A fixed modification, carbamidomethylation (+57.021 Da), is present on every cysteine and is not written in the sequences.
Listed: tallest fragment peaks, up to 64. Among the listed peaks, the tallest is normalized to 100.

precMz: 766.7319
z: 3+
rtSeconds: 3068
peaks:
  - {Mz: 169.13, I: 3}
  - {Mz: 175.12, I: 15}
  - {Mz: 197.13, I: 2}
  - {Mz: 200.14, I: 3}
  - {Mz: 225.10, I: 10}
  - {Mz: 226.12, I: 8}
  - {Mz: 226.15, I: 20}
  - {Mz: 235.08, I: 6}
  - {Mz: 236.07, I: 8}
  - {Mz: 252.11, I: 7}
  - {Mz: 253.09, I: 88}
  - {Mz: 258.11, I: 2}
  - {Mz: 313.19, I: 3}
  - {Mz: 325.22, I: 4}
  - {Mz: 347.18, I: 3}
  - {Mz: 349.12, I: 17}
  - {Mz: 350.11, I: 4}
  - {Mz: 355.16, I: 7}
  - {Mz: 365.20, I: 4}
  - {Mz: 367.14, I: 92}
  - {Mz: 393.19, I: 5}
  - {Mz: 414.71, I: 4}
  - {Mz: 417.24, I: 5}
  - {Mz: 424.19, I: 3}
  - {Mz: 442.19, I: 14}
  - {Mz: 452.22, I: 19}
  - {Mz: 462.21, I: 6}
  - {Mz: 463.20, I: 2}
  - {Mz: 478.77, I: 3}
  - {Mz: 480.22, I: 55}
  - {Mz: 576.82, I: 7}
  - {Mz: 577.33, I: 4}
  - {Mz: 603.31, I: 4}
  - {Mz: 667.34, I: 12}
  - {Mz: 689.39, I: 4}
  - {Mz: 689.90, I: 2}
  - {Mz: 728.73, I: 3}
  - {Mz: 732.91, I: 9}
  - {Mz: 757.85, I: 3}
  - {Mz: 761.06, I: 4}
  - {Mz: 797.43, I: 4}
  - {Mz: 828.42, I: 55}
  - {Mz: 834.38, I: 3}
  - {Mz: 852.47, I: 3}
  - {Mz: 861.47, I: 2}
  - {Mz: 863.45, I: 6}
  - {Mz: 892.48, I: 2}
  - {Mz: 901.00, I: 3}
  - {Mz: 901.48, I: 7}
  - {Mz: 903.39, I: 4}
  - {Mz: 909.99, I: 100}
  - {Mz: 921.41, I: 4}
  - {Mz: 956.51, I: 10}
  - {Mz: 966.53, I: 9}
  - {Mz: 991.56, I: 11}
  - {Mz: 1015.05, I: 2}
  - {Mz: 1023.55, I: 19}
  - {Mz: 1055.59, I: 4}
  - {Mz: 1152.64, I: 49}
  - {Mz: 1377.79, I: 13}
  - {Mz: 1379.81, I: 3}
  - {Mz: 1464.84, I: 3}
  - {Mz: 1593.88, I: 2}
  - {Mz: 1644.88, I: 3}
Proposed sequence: DHNIPQESPKPVKPQGELER [99%]
Mods: none; Formula: C99H160N30O33; Calculated mass: 2297.1764 Da; Protein: Myosin-10 (Myh10, Q5SV64); Taxon: Mus musculus; Observed mass: 2297.174 Da; Residues whose order the peaks leave open: D1-H2, P9-K10, P14-Q15, G16-E17, L18-E19
Labelled peaks:
| m/z | ion |
|---|---|
| 169.13 | internal PV-28 |
| 175.12 | y1 |
| 197.13 | internal PV |
| 225.10 | a2 |
| 226.12 | internal PQ |
| 226.15 | internal PK |
| 235.08 | b2-18 |
| 252.11 | internal HN |
| 253.09 | b2 |
| 258.11 | internal QE |
| 313.19 | internal SPK |
| 325.22 | internal KPV |
| 349.12 | b3-18 |
| 350.11 | b3-17 |
| 355.16 | internal PQE |
| 365.20 | internal HNI |
| 367.14 | b3 |
| 414.71 | y7(2+) |
| 417.24 | y3 |
| 442.19 | internal PQES |
| 452.22 | a4 |
| 462.21 | b4-18 |
| 463.20 | b4-17 |
| 478.77 | y8(2+) |
| 480.22 | b4 |
| 576.82 | y10(2+) |
| 603.31 | y5 |
| 667.34 | internal PQESPK |
| 689.39 | y12(2+) |
| 732.91 | y13(2+) |
| 761.06 | p-17(3+) |
| 797.43 | y14(2+) |
| 828.42 | y7 |
| 834.38 | b7 |
| 861.47 | y15(2+) |
| 901.48 | y16-17(2+) |
| 903.39 | b8-18 |
| 909.99 | y16(2+) |
| 921.41 | b8 |
| 956.51 | y8 |
| 966.53 | y17(2+) |
| 1023.55 | y18(2+) |
| 1055.59 | y9 |
| 1152.64 | y10 |
| 1377.79 | y12 |
| 1464.84 | y13 |
| 1593.88 | y14 |

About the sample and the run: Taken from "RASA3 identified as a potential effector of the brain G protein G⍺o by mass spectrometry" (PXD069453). The sample analysed here came from Mus musculus. Conditions of this sample: material: whole brain lysate immunoprecipitate; treatment: control IgG IP; extract: gel plug in-gel tryptic digest. Protease: trypsin. Acquired on Q Exactive Plus with HCD.